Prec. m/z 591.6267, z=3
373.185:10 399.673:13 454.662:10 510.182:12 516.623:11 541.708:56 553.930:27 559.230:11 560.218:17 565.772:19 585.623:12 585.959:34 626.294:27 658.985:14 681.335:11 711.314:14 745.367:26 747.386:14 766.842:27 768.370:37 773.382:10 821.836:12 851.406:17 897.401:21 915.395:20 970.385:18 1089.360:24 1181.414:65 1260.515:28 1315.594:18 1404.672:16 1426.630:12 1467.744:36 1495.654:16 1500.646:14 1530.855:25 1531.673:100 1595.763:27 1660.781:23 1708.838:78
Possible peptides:
* LKSEGETIM[Oxidation]SSSM[Oxidation]GKR [90%]
Calculated mass: 1771.8444 Da
Mass error: +7.8 ppm
Intensity explained: 35%
Fragment assignments:
y14: 1531.673
y7: 768.370
y15+++: 553.930
y15-CH4SO: 1595.763
b7: 745.367
y8-H2O: 897.401
y8: 915.395
y12: 1315.594
y8-CH4SO: 851.406
y13-H2O: 1426.630
precursor-H2O+++: 585.623
y6: 681.335
b7++: 373.185

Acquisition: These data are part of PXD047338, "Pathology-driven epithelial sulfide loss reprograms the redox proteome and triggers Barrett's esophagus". Taxonomy: Homo sapiens. Experimental condition: material: esophageal biopsy. The peptides result from digestion with trypsin. Acquisition instrument: timsTOF Pro 2.